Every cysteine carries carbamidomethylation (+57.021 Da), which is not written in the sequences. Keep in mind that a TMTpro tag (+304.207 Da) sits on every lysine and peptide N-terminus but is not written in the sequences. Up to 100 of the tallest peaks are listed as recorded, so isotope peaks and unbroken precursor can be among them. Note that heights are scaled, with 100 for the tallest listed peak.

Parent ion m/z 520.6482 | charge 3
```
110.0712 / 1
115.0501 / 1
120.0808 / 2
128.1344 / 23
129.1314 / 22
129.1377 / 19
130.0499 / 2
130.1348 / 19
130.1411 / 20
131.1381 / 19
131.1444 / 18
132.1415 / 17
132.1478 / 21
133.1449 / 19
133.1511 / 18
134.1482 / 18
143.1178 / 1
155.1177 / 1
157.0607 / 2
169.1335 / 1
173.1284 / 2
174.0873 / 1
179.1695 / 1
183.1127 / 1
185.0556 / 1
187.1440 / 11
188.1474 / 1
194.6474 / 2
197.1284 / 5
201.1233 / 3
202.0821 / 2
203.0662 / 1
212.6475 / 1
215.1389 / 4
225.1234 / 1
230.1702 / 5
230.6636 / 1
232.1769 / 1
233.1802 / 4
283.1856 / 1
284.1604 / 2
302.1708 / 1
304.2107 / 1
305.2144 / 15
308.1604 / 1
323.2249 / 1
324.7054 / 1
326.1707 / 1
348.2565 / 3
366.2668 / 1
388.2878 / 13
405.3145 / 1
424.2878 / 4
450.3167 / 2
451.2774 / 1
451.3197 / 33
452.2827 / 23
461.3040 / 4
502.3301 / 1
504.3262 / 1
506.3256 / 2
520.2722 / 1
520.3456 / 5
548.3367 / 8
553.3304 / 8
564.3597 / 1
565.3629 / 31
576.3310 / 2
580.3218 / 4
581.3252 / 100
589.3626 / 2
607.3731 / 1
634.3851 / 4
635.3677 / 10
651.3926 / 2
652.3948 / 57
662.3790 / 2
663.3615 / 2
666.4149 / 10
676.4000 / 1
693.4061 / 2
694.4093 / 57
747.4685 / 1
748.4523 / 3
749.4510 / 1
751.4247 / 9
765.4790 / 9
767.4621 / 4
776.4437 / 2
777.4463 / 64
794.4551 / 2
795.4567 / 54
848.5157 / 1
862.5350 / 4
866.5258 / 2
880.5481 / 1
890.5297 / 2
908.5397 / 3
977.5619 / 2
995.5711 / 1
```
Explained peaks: [(451.3197, "y1 +K"), (565.3629, "y2 +N"), (283.1856, "y2^2"), (652.3948, "y3 +S"), (765.4790, "y4 +L"), (866.5258, "y5 +T"), (452.2827, "b1 +F"), (581.3252, "b2 +E"), (694.4093, "b3 +I"), (795.4567, "b4 +T"), (908.5397, "b5 +L"), (995.5711, "b6 +S"), (548.3367, "y2-17"), (634.3851, "y3-18"), (635.3677, "y3-17"), (747.4685, "y4-18"), (748.4523, "y4-17"), (848.5157, "y5-18"), (676.4000, "b3-18"), (777.4463, "b4-18"), (890.5297, "b5-18"), (977.5619, "b6-18"), (424.2878, "a1"), (553.3304, "a2"), (666.4149, "a3"), (767.4621, "a4"), (880.5481, "a5"), (173.1284, "int. LS-28"), (174.0873, "int. SN-28"), (183.1127, "int. LS-18"), (187.1440, "int. IT-28"), (197.1284, "int. IT-18"), (201.1233, "int. LS"), (202.0821, "int. SN"), (215.1389, "int. IT"), (284.1604, "int. TLS-18"), (302.1708, "int. TLS"), (120.0808, "F immonium"), (305.2144, "intact tag"), (128.1344, "tag reporter"), (129.1314, "tag reporter"), (129.1377, "tag reporter"), (130.1348, "tag reporter"), (130.1411, "tag reporter"), (131.1381, "tag reporter"), (131.1444, "tag reporter"), (132.1415, "tag reporter"), (132.1478, "tag reporter"), (133.1449, "tag reporter"), (133.1511, "tag reporter"), (134.1482, "tag reporter"), (188.1474, "int. IT-28 13C"), (749.4510, "y4-17 13C")]
Leading candidate: FEITLSNK
ID confidence: 0.99
Modifications: only the fixed ones | Precursor mass error: +0.8 ppm | Backbone bonds with an ion: 7 of 7 | Measured neutral mass: 1558.923 Da

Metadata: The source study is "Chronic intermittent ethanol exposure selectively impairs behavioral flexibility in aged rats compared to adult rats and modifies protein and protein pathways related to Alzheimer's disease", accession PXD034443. This one is from Rattus norvegicus. Recorded for this sample: material: hippocampus; time: aged (70 weeks old at start); tmt mix: ethanol gavage and water gavage rats; fraction: 12. Proteins were cut into peptides with trypsin. Acquired on Q Exactive HF.